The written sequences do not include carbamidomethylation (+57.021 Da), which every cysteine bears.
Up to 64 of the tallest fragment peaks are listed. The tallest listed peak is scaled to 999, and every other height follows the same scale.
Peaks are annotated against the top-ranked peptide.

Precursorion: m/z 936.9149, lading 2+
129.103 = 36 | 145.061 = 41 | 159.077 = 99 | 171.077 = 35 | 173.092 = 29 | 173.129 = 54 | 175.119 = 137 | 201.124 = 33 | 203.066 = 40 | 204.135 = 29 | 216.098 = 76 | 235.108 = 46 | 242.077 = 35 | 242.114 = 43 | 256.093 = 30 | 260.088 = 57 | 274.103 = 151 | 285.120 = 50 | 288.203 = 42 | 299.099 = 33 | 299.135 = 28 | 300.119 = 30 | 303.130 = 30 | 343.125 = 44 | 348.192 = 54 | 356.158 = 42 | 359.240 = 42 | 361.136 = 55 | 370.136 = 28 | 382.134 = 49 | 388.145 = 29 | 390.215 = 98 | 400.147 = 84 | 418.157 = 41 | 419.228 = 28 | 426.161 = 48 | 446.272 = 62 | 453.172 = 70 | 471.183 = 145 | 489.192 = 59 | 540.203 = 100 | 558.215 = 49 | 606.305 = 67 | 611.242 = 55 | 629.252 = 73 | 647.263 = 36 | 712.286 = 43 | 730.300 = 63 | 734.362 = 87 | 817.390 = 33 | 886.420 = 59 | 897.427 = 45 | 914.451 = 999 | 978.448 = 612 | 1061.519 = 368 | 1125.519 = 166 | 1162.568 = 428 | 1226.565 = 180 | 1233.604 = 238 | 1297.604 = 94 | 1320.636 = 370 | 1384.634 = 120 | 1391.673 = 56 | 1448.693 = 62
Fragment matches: 175.12 y1 +R | 288.20 y2 +L | 359.24 y3 +A | 446.27 y4 +S | 606.31 y5 +C | 734.36 y6 +Q | 978.45 y8 +PM[+15.9949] | 1125.52 y9 +F | 1226.57 y10 +T | 1297.60 y11 +A | 1384.63 y12 +S | 159.08 b2 +TG | 274.10 b3 +D | 361.14 b4 +S | 418.16 b5 +G | 489.19 b6 +A | 647.26 b8 +SA | 914.45 y8-CH4SO | 1061.52 y9-CH4SO | 1162.57 y10-CH4SO | 1233.60 y11-CH4SO | 1320.64 y12-CH4SO | 1391.67 y13-CH4SO | 1448.69 y14-CH4SO | 256.09 b3-H2O | 343.13 b4-H2O | 400.15 b5-H2O | 471.18 b6-H2O | 558.22 b7-H2O | 629.25 b8-H2O | 730.30 b9-H2O | 216.10 int(SGA) | 242.08 int(GDS-H2O) | 260.09 int(GDS) | 303.13 int(SGAS)
Leading candidate: TGDSGASATFPM[+15.9949]QCSALR, 95%
Molecular formula: C75H121N23O29S2
Monoisotopic mass: 1871.8142 Da
Error: +0.6 ppm
Matched intensity: 80%
Cleavages seen: 15 of 17
From protein: Eukaryotic translation initiation factor 5A (eIF-5A, P62925)
Protein positions: 11-28
Protein's organism: Spodoptera frugiperda

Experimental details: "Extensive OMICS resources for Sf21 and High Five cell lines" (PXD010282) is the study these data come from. The study covers Spodoptera frugiperda and Trichoplusia ni. Experimental condition: strain: Sf21; material: cells; extract: tryptic peptides, high pH reversed-phase prefractionated; method: MaxQuant Andromeda peak list, HCD FTMS. Digestion protease: trypsin. Note that fragments of known charge are reported as if singly charged.